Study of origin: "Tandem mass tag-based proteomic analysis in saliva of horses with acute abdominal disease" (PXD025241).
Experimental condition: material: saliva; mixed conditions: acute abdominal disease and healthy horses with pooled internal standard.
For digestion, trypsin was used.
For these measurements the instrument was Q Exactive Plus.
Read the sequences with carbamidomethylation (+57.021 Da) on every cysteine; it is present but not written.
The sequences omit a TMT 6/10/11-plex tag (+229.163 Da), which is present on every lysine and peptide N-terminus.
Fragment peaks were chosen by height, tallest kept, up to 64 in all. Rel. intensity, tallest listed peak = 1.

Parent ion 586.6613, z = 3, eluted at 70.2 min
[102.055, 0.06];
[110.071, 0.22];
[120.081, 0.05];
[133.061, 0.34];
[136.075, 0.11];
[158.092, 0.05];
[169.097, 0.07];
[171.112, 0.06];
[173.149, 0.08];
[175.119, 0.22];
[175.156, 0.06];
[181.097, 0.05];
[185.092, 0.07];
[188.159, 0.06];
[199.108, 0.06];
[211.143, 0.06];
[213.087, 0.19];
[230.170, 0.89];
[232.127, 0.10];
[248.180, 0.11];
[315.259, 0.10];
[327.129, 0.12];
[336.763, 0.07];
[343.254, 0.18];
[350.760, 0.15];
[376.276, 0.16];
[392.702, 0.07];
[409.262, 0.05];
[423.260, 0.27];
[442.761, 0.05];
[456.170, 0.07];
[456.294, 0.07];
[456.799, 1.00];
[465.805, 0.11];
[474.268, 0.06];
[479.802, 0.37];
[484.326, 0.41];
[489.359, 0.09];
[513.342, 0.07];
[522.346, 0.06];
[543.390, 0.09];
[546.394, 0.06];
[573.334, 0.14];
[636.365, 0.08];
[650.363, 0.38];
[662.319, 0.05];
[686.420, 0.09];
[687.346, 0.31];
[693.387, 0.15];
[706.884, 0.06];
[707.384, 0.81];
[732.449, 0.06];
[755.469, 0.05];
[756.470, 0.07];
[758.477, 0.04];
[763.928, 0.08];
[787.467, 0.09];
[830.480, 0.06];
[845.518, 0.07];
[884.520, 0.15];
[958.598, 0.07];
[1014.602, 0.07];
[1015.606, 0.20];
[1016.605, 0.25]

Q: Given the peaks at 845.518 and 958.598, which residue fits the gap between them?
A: The gap amounts to 113.080; the matching residue is leucine or isoleucine (L/I) at residue mass 113.084.

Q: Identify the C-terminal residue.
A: N, that is, asparagine.

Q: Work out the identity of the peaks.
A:
* 133.061 = y1 +N
* 232.127 = y2 +V
* 845.518 = b3 +EKE
* 423.260 = b3^2
* 958.598 = b4 +I
* 479.802 = b4^2
* 650.363 = b7^2 +PDE
* 707.384 = b8^2 +N
* 763.928 = b9^2 +I
* 456.170 = internal-PDEN
* 102.055 = imm. E
* 230.170 = whole tag

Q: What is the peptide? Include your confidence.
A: EKEIPDENIVN [almost certain]

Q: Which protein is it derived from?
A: Lipocalin/cytosolic fatty-acid binding domain-containing protein (LOC106781327, A0A9L0T441), residues 186 to 196.

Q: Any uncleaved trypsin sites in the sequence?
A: Yes, 1; the enzyme did not cut after K2.

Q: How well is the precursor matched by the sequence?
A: Calc. m/z 586.6610, error +0.5 ppm.

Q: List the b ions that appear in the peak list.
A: b3, b4, b7, b8 and b9.